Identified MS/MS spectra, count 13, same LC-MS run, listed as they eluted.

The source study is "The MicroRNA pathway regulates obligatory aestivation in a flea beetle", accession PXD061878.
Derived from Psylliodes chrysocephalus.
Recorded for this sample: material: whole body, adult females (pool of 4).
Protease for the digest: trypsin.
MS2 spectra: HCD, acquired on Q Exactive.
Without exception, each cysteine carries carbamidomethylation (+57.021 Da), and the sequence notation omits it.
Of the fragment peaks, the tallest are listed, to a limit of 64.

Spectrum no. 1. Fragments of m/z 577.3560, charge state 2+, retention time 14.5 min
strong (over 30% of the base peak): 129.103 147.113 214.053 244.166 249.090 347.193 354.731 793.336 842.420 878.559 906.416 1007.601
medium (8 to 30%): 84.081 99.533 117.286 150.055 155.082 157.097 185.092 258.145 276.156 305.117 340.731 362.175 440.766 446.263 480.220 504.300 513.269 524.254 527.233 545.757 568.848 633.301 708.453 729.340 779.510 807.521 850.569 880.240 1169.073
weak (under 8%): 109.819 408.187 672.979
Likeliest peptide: RKPQVVVAEK
Posterior probability: 90%
Alternative assignments: none found
Formula: C51H92N16O14
Residues the ladder does not order: R1-V6
Annotated peaks: 84.081 (immonium K-NH3) | 129.103 (y1-H2O) | 147.113 (y1) | 258.145 (y2-H2O) | 276.156 (y2) | 347.193 (y3) | 354.731 (b6(2+)) | 446.263 (y4) | 504.300 (b9(2+)) | 568.848 (parent-NH3(2+)) | 708.453 (b6) | 807.521 (b7) | 850.569 (a8) | 878.559 (b8) | 1007.601 (b9)
Looks chimeric with: TM[+15.9949]ICQNM[+15.9949]PK/2 at m/z 577.75, with 244.166 (y2) | 249.090 (b2) | 362.175 (b3) | 633.301 (y5) | 793.336 (y6) | 906.416 (y7)

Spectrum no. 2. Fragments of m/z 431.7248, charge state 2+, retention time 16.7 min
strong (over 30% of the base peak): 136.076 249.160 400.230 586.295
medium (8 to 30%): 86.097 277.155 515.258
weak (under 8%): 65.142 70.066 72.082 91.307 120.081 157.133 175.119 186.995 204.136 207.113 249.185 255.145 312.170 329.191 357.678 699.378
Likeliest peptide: YIADAGPR
Posterior probability: 99%
Alternative assignments: none found
Formula: C38H59N11O12
Residues the ladder does not order: G6-P7
Annotated peaks: 70.066 (immonium P) | 86.097 (immonium L/I) | 136.076 (immonium Y) | 175.119 (y1) | 249.160 (a2) | 255.145 (y2-NH3) | 277.155 (b2) | 312.170 (y3-NH3) | 329.191 (y3) | 400.230 (y4) | 515.258 (y5) | 586.295 (y6) | 699.378 (y7)

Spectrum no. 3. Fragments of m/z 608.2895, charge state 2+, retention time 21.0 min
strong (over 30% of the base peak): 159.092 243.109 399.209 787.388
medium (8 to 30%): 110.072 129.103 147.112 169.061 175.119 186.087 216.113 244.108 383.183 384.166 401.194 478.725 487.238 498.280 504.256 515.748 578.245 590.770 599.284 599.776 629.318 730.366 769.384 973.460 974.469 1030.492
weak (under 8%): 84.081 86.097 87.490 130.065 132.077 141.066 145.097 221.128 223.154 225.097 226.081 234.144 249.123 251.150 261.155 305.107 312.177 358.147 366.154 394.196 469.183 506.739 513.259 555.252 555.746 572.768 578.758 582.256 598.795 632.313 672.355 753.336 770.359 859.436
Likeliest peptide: ANGWGTMVSHR
Posterior probability: 99%
Alternative assignments: none found
Formula: C51H78N18O15S
Residues the ladder does not order: none
Annotated peaks: 110.072 (immonium H) | 159.092 (immonium W) | 169.061 (b2-NH3) | 175.119 (y1) | 186.087 (b2) | 216.113 (internal-GW-CO) | 225.097 (b3-H2O) | 226.081 (b3-NH3) | 243.109 (b3) | 244.108 (internal-GW) | 312.177 (y2) | 394.196 (y7(2+)) | 399.209 (y3) | 469.183 (b5-NH3) | 478.725 (y8-NH3(2+)) | 487.238 (y8(2+)) | 498.280 (y4) | 506.739 (y9-H2O(2+)) | 515.748 (y9(2+)) | 572.768 (y10(2+)) | 599.284 (parent-H2O(2+)) | 599.776 (parent-NH3(2+)) | 629.318 (y5) | 730.366 (y6) | 769.384 (y7-H2O) | 770.359 (y7-NH3) | 787.388 (y7) | 973.460 (y8) | 974.469 (y8+i) | 1030.492 (y9)

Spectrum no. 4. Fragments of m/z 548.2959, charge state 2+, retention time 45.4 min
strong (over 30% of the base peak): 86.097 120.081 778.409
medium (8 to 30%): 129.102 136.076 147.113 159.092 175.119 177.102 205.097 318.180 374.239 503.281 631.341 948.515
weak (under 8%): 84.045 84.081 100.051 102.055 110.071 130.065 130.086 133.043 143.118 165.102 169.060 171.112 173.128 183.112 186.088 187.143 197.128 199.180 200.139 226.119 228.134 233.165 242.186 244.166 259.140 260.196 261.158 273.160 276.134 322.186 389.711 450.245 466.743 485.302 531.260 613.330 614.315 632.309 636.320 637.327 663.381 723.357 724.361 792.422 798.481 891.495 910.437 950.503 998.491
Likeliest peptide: FGIFQENLK
Posterior probability: 99%
Alternative assignments: none found
Formula: C52H78N12O14
Residues the ladder does not order: none
Annotated peaks: 84.045 (immonium E-H2O) | 84.081 (immonium K-NH3) | 86.097 (immonium L/I) | 102.055 (immonium E) | 120.081 (immonium F) | 129.102 (y1-H2O) | 130.086 (y1-NH3) | 143.118 (internal-GI-CO) | 147.113 (y1) | 171.112 (internal-GI) | 177.102 (a2) | 200.139 (internal-NL-CO) | 205.097 (b2) | 228.134 (internal-NL) | 233.165 (internal-IF-CO) | 242.186 (y2-H2O) | 260.196 (y2) | 261.158 (internal-IF) | 276.134 (internal-FQ) | 318.180 (b3) | 374.239 (y3) | 389.711 (y6(2+)) | 503.281 (y4) | 613.330 (y5-H2O) | 614.315 (y5-NH3) | 631.341 (y5) | 778.409 (y6) | 891.495 (y7) | 948.515 (y8)

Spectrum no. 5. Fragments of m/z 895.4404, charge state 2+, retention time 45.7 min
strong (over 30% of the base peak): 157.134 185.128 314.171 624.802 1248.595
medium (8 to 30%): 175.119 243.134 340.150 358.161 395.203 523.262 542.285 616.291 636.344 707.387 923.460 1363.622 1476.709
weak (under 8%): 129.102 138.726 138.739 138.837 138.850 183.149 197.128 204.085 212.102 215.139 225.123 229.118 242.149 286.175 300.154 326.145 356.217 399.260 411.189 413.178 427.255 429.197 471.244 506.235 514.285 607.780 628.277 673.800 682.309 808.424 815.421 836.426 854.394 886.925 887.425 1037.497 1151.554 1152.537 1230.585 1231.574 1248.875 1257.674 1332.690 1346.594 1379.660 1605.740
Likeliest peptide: ALELDPNNSEALQGYR
Posterior probability: 99%
Alternative assignments: none found
Formula: C76H120N22O28
Residues the ladder does not order: A1-L2, G14-Y15
Annotated peaks: 157.134 (a2) | 175.119 (y1) | 185.128 (b2) | 212.102 (internal-PN) | 215.139 (internal-LE-CO) | 225.123 (internal-LE-H2O) | 229.118 (internal-LD) | 242.149 (internal-LQ) | 243.134 (internal-LE) | 286.175 (a3) | 314.171 (b3) | 326.145 (internal-PNN) | 340.150 (internal-ELD-H2O) | 356.217 (internal-LEL) | 358.161 (internal-ELD) | 395.203 (y3) | 399.260 (a4) | 413.178 (internal-PNNS) | 427.255 (b4) | 471.244 (internal-LELD) | 506.235 (y4-NH3) | 514.285 (a5) | 523.262 (y4) | 542.285 (b5) | 616.291 (y11-NH3(2+)) | 624.802 (y11(2+)) | 636.344 (y5) | 673.800 (y12-NH3(2+)) | 682.309 (y12(2+)) | 707.387 (y6) | 836.426 (y7) | 886.925 (parent-NH3(2+)) | 923.460 (y8) | 1037.497 (y9) | 1151.554 (y10) | 1230.585 (y11-H2O) | 1231.574 (y11-NH3) | 1248.595 (y11) | 1346.594 (y12-NH3) | 1363.622 (y12) | 1476.709 (y13) | 1605.740 (y14)

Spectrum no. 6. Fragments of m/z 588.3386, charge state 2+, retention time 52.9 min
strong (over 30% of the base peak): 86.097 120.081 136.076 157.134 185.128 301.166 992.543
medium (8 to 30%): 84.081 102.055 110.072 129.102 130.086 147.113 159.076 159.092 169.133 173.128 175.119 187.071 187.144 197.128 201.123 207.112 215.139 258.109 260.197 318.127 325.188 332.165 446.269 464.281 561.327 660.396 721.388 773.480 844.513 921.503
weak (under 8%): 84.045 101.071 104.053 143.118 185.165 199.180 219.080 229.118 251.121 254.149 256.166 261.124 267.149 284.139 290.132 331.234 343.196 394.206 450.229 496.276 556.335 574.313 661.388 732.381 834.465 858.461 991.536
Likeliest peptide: ALM[+15.9949]ALVTEALK
Posterior probability: 99%
Alternative assignments: none found
Formula: C52H94N12O16S
Residues the ladder does not order: A1-L2, T7-E8
Annotated peaks: 84.045 (immonium E-H2O) | 84.081 (immonium K-NH3) | 86.097 (immonium L/I) | 102.055 (immonium E) | 104.053 (immonium M) | 129.102 (y1-H2O) | 130.086 (y1-NH3) | 147.113 (y1) | 157.134 (a2) | 185.128 (b2) | 260.197 (y2) | 331.234 (y3) | 332.165 (b3) | 464.281 (y9-CH4SO(2+)) | 496.276 (y9(2+)) | 561.327 (y5) | 660.396 (y6) | 773.480 (y7) | 844.513 (y8) | 991.536 (y9)

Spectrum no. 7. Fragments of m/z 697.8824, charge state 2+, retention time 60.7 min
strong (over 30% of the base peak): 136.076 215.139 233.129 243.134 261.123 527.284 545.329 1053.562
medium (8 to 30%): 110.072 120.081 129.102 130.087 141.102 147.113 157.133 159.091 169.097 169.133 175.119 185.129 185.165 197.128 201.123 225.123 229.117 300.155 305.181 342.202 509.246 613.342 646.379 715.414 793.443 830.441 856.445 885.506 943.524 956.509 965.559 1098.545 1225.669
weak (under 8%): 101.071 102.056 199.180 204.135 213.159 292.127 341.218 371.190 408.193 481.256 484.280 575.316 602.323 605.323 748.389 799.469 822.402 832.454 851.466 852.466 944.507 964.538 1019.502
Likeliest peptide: ELVPYFTPTLSK
Posterior probability: 99%
Alternative assignments: none found
Formula: C67H103N13O19
Residues the ladder does not order: E1-L2, P8-S11
Annotated peaks: 102.056 (a1) | 120.081 (immonium F) | 129.102 (y1-H2O) | 130.087 (y1-NH3) | 136.076 (immonium Y) | 147.113 (y1) | 169.133 (internal-VP-CO) | 185.165 (internal-LV-CO) | 197.128 (internal-VP) | 201.123 (internal-LS) | 213.159 (internal-LV) | 215.139 (a2) | 225.123 (b2-H2O) | 233.129 (internal-PY-CO) | 243.134 (b2) | 261.123 (internal-PY) | 300.155 (internal-TPT) | 342.202 (b3) | 408.193 (internal-PYF) | 527.284 (y9(2+)) | 545.329 (y5) | 602.323 (b5) | 646.379 (y6) | 793.443 (y7) | 956.509 (y8) | 1053.562 (y9)

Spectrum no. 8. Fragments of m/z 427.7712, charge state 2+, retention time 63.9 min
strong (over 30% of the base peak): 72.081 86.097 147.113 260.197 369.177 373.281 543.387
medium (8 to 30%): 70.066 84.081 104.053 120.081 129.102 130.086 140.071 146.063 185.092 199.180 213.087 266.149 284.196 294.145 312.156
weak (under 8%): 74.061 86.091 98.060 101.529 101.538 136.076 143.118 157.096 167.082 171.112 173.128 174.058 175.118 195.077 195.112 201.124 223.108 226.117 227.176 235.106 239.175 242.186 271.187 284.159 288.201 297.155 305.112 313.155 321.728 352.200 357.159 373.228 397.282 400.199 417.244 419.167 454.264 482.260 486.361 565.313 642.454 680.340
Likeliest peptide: [-17.0265]-QTVGLLLK
Posterior probability: 99%
Alternative assignments: none found
Formula: C40H71N9O11
Residues the ladder does not order: Q1-T2
Annotated peaks: 72.081 (immonium V) | 74.061 (immonium T) | 84.081 (immonium K-NH3) | 86.097 (immonium L/I) | 129.102 (y1-H2O) | 130.086 (y1-NH3) | 143.118 (internal-GL-CO) | 147.113 (y1) | 157.096 (internal-VG) | 171.112 (internal-GL) | 173.128 (internal-TV-CO) | 185.092 (a2) | 195.077 (b2-H2O) | 199.180 (internal-LL-CO) | 201.124 (internal-TV) | 213.087 (b2) | 227.176 (internal-LL) | 242.186 (y2-H2O) | 260.197 (y2) | 284.159 (a3) | 284.196 (internal-GLL) | 294.145 (b3-H2O) | 312.156 (b3) | 321.728 (y6(2+)) | 369.177 (b4) | 373.281 (y3) | 397.282 (internal-GLLL) | 454.264 (a5) | 482.260 (b5) | 486.361 (y4) | 543.387 (y5) | 642.454 (y6)

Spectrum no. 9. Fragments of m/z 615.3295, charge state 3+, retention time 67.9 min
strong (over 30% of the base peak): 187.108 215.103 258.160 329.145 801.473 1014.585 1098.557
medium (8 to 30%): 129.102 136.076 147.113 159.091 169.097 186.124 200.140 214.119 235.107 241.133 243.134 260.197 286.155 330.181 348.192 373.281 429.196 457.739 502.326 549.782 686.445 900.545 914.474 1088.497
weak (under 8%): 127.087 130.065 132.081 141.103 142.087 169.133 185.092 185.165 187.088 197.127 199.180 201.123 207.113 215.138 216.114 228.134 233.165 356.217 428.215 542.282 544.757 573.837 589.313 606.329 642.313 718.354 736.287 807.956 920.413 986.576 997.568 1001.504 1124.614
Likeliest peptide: WVISFLPSPVEHFSAK
Posterior probability: 99%
Alternative assignments: none found
Formula: C90H130N20O22
Residues the ladder does not order: W1-V2, I3-F5, P9-V10, H12-A15
Annotated peaks: 129.102 (y1-H2O) | 147.113 (y1) | 159.091 (immonium W) | 200.140 (y2-H2O) | 201.123 (y2-NH3) | 258.160 (a2) | 286.155 (b2) | 330.181 (internal-ISF-H2O) | 348.192 (internal-ISF) | 457.739 (y8(2+)) | 549.782 (y10(2+)) | 589.313 (y5) | 606.329 (y11(2+)) | 718.354 (y6) | 914.474 (y8) | 1001.504 (y9) | 1098.557 (y10)

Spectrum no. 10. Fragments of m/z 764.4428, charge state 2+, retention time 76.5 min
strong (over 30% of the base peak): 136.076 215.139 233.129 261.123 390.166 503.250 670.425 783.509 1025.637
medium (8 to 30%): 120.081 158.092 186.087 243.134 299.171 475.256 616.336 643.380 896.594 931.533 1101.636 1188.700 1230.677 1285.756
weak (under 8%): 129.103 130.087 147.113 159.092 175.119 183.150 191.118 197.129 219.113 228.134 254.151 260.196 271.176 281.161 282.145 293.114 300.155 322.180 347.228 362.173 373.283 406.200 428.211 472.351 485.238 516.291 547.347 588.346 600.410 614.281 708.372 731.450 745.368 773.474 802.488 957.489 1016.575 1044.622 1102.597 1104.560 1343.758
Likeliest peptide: EIPYEIIPVSLVR
Posterior probability: 99%
Alternative assignments: none found
Formula: C72H118N16O20
Residues the ladder does not order: E1-I2, P8-V12
Annotated peaks: 136.076 (immonium Y) | 158.092 (y1-NH3) | 175.119 (y1) | 197.129 (internal-PV) | 215.139 (a2) | 233.129 (internal-PY-CO) | 243.134 (b2) | 261.123 (internal-PY) | 293.114 (internal-YE) | 322.180 (b3-H2O) | 390.166 (internal-PYE) | 406.200 (internal-YEI) | 475.256 (a4) | 485.238 (b4-H2O) | 503.250 (b4) | 614.281 (b5-H2O) | 616.336 (internal-PYEII) | 643.380 (y11(2+)) | 670.425 (y6) | 783.509 (y7) | 896.594 (y8) | 1025.637 (y9) | 1188.700 (y10) | 1285.756 (y11)

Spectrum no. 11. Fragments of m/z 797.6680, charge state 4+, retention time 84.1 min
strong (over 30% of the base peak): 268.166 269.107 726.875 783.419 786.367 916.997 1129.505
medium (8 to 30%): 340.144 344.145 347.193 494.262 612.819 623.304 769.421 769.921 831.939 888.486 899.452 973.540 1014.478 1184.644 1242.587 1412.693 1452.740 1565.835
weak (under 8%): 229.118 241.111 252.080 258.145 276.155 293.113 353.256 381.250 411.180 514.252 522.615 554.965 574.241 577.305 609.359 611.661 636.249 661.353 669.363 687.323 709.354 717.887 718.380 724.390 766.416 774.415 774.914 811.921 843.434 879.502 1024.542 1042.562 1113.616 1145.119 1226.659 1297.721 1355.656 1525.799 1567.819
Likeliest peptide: MHAAYIRPGGVALDLPLGLLDDIYEFAEK
Posterior probability: 99%
Alternative assignments: none found
Formula: C147H227N35O42S
Residues the ladder does not order: M1-H2, P8-V11, E28-K29
Annotated peaks: 229.118 (internal-LD) | 241.111 (a2) | 258.145 (y2-H2O) | 268.166 (internal-PLG) | 269.107 (b2) | 276.155 (y2) | 293.113 (internal-YE) | 340.144 (b3) | 344.145 (internal-LDD) | 347.193 (y3) | 381.250 (internal-LPLG) | 411.180 (b4) | 494.262 (y4) | 522.615 (b15(3+)) | 554.965 (b16(3+)) | 574.241 (b5) | 577.305 (b11(2+)) | 609.359 (internal-PLGLLD) | 611.661 (b18(3+)) | 612.819 (b12(2+)) | 623.304 (y5) | 669.363 (b13(2+)) | 687.323 (b6) | 726.875 (b14(2+)) | 774.415 (b15-H2O(2+)) | 774.914 (b15-H2O(2+)+i) | 783.419 (b15(2+)) | 786.367 (y6) | 811.921 (y14(2+)) | 831.939 (b16(2+)) | 843.434 (b7) | 888.486 (b17(2+)) | 899.452 (y7) | 916.997 (b18(2+)) | 973.540 (b19(2+)) | 1014.478 (y8) | 1129.505 (y9) | 1145.119 (b22(2+)) | 1242.587 (y10) | 1412.693 (y12) | 1452.740 (b14) | 1565.835 (b15)

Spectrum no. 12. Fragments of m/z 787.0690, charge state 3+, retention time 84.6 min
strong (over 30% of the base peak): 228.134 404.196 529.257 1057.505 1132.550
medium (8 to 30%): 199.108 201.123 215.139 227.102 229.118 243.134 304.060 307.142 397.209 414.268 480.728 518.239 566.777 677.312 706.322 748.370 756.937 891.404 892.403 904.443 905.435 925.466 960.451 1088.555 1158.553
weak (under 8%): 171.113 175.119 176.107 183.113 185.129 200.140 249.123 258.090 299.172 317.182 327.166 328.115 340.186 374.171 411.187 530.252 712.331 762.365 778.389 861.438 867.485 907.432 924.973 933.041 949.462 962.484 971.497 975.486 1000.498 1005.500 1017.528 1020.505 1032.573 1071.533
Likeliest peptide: LNIGDYLDIAITPPDSWNSVR
Posterior probability: 90%
Alternative assignments: none found
Formula: C106H163N27O34
Residues the ladder does not order: L1-N2, I3-D8, P14-D15, S16-V20
Annotated peaks: 171.113 (internal-IG) | 175.119 (y1) | 185.129 (internal-IA) | 199.108 (internal-TP) | 200.140 (a2) | 201.123 (internal-LD-CO) | 215.139 (internal-IT) | 228.134 (b2) | 229.118 (internal-LD) | 411.187 (internal-TPPD) | 480.728 (y8(2+)) | 529.257 (y9(2+)) | 748.370 (y6) | 904.443 (b8) | 960.451 (y8) | 1000.498 (b9-NH3) | 1017.528 (b9) | 1057.505 (y9) | 1071.533 (b10-NH3) | 1088.555 (b10) | 1158.553 (y10)

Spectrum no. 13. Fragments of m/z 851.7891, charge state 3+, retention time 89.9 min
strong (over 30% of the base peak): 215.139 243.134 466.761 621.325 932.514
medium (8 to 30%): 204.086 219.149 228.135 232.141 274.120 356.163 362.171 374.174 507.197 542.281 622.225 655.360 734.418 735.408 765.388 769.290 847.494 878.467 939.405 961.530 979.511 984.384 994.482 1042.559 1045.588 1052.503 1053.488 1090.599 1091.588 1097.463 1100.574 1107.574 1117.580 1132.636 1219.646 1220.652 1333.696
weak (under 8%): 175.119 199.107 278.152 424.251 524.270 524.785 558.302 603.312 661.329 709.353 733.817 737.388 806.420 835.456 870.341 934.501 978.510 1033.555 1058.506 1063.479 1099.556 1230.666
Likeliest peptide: EIMPPPTLDLLNSSLPTITEIMK
Posterior probability: 99%
Alternative assignments: none found
Formula: C114H193N25O36S2
Residues the ladder does not order: E1-I2, P4-D9, T19-I21, M22-K23
Annotated peaks: 199.107 (internal-PT) | 215.139 (a2) | 228.135 (internal-LN) | 243.134 (b2) | 278.152 (y2) | 356.163 (b3-H2O) | 374.174 (b3) | 466.761 (y8(2+)) | 524.270 (internal-PPTLD) | 542.281 (internal-PTITE) | 558.302 (y10-NH3(2+)) | 603.312 (y5-H2O) | 621.325 (y5) | 655.360 (internal-PTITEI) | 734.418 (y6) | 835.456 (y7) | 932.514 (y8) | 994.482 (b9) | 1033.555 (y19-NH3(2+)) | 1045.588 (y9) | 1090.599 (y20(2+)) | 1107.574 (b10) | 1132.636 (y10) | 1219.646 (y11) | 1220.652 (b11) | 1333.696 (y12)